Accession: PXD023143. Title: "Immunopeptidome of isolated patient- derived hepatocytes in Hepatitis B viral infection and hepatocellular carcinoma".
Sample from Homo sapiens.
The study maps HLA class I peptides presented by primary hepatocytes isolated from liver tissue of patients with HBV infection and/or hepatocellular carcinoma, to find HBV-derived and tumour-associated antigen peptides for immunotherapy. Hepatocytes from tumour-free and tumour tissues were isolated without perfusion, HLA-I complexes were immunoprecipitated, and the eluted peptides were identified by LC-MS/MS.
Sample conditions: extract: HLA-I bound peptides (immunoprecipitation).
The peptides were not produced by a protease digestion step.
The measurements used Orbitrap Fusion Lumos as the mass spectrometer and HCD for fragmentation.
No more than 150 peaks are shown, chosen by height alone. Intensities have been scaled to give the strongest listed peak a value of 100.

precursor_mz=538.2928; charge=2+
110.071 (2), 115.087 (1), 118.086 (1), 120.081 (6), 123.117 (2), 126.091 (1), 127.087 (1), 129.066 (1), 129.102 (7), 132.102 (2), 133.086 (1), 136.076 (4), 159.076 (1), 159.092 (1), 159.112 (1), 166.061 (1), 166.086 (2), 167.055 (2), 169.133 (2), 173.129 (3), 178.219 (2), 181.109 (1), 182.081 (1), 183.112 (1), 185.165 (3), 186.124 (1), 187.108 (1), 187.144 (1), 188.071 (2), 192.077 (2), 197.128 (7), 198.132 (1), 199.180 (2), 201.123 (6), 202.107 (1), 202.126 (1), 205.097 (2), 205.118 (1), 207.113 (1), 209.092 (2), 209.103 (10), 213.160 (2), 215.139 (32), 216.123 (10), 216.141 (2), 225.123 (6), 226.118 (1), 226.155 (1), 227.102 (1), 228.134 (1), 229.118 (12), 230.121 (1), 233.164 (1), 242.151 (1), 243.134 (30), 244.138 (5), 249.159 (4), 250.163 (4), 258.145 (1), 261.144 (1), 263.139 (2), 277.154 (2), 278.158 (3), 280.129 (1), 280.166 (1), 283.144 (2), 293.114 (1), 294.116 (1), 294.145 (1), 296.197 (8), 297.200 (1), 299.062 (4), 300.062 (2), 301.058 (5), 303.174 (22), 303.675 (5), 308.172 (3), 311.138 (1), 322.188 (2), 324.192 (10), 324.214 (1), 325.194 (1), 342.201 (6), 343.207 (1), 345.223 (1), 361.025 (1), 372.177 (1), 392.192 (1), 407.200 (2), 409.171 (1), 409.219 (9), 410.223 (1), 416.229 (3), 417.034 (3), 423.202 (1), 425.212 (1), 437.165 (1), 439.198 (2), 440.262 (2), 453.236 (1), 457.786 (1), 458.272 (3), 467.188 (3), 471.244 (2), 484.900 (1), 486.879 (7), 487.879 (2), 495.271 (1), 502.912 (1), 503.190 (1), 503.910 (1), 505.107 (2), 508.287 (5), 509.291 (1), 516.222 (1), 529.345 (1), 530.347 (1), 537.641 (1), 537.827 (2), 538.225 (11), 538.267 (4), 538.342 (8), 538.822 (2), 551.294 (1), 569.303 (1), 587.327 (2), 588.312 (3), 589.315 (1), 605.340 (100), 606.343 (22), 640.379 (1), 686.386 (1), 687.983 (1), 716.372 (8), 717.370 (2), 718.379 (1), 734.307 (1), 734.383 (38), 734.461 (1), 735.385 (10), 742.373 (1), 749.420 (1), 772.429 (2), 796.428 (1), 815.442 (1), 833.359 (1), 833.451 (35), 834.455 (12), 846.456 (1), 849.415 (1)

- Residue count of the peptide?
  The peptide has 9 residues.

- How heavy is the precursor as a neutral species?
  The m/z less the proton mass (1.00728), all multiplied by 2, is 1074.571 Da.

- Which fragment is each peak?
  y1 = 166.086; y2 = 322.188; y3 = 409.219; y4 = 508.287; y5 = 605.340; y5^2 = 303.174; y6 = 734.383; y7 = 833.451; b2 = 243.134; b3 = 342.201; b4 = 471.244; y3-NH3 = 392.192; y5-H2O = 587.327; y5-NH3 = 588.312; y6-H2O = 716.372; y7-H2O = 815.442; b2-H2O = 225.123; b3-H2O = 324.192; b4-H2O = 453.236; a2 = 215.139; int. VS-CO = 159.112; int. PV-CO = 169.133; int. LV-CO = 185.165; int. VS = 187.108; int. PV = 197.128; int. VE-CO = 201.123; int. EP-H2O = 209.092; int. LV = 213.160; int. EP = 227.102; int. VE = 229.118; int. SR = 244.138; int. VSR = 343.207; int. PVSR = 440.262; immonium F = 120.081; int. PV iso1 = 198.132; int. VE-CO iso1 = 202.126; a2 iso1 = 216.141; int. VE iso1 = 230.121; y5^2 iso1 = 303.675; b3-H2O iso1 = 325.194; y3 iso1 = 410.223; y4 iso1 = 509.291; y5-NH3 iso1 = 589.315; y5 iso1 = 606.343; y6-H2O iso1 = 717.370; y6-H2O iso2 = 718.379; y6 iso1 = 735.385; y7 iso1 = 834.455

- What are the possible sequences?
  ELVEPVSRF, secure
Probable second peptide in the scan: GKVNVDEVGGEALGRL, charge 3, m/z 538.29; its peaks: y1 = 132.102; b2 = 186.124; y3 = 345.223; y5 = 529.345; b7 = 742.373; y8 = 772.429